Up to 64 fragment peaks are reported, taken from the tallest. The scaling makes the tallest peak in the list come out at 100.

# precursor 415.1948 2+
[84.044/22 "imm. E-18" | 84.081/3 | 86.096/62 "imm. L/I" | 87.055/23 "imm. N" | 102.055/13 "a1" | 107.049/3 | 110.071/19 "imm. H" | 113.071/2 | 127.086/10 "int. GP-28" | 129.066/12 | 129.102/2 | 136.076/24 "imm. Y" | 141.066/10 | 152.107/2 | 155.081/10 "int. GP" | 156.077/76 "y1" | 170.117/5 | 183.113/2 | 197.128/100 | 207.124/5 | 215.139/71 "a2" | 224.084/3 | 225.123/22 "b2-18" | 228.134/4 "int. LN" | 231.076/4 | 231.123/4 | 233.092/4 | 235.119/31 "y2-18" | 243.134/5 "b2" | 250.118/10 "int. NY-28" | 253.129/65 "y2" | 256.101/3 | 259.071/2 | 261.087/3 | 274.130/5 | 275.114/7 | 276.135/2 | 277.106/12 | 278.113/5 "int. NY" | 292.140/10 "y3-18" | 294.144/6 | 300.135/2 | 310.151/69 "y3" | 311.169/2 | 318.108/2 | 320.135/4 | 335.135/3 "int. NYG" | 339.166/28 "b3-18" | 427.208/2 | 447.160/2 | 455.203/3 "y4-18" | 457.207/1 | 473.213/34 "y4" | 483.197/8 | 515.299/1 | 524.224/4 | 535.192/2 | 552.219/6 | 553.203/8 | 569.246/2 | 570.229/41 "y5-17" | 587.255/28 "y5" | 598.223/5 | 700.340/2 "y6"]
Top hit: ELNYGPH (confidence 0.99)
Molecular formula: C37H52N10O12 | Precursor mass error: -1.9 ppm | Bond coverage: 6 of 6 | Measured neutral mass: 828.375 Da | Order taken from the database: none

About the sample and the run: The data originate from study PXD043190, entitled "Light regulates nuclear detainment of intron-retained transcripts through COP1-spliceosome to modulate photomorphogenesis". Species of origin: Arabidopsis thaliana. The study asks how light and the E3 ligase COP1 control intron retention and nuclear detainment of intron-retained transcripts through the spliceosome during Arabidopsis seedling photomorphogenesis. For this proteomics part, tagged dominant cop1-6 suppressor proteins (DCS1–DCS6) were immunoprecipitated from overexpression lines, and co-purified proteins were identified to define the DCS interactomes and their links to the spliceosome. Sample details: genotype: DCS3 overexpression (HA tag); treatment: immunoprecipitation bait DCS3 (HA tag). Enzyme used for proteolysis: trypsin. Instrument: Orbitrap Fusion, HCD.